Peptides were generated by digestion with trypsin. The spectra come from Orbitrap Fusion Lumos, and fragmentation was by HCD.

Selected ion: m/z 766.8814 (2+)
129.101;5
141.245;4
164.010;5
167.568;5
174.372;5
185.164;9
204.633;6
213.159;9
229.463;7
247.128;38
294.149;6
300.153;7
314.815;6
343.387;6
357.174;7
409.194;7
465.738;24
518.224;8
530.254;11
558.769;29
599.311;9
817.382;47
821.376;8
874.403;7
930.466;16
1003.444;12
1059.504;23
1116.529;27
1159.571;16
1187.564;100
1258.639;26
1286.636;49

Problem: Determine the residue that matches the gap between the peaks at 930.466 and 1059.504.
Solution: Here the gap is 129.038, a match for glutamate (E) with its residue mass of 129.043.

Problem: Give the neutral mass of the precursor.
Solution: 1531.748 Da, where the mass equals 2 times (m/z − 1.00728).

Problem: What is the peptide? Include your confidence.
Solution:
- ERAEISMLEGAVLD [0.99]

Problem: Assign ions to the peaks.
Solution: y(2) +LD (247.128), b(5) (599.311), b(7) +SM (817.382), b(7)^2 (409.194), b(8) +L (930.466), b(8)^2 (465.738), b(9) +E (1059.504), b(9)^2 (530.254), b(10) +G (1116.529), b(10)^2 (558.769), b(11) +A (1187.564), b(12) +V (1286.636), a(11) (1159.571), a(12) (1258.639), int VL-28 (185.164), int VL (213.159), int LEG (300.153), int EGAV (357.174)

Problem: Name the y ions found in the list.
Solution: y2.

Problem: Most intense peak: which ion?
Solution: m/z 1187.564, ion b(11), the first 11 residues (ERAEISMLEGA), charge 1+.

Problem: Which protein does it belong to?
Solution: Glutathione S-transferase class-mu 26 kDa isozyme (P08515, Schistosoma japonicum), residues 88 to 101.